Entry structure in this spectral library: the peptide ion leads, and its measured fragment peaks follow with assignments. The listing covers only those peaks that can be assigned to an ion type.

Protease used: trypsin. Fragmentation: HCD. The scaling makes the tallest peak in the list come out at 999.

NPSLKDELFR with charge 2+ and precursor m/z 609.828
- 120.081 (225) F immonium;
- 175.119 (999) y1;
- 195.075 (148) b2-17;
- 212.103 (174) b2;
- 281.124 (128) b3-18;
- 504.281 (151) y8^2;
- 552.807 (424) y9^2;
- 564.315 (157) y4;
- 601.313 (244) prec-17^2;
- 679.341 (319) y5;
- 807.436 (369) y6;
- 920.522 (242) y7;
- 1007.548 (214) y8
Confidence in the match: secure, 99%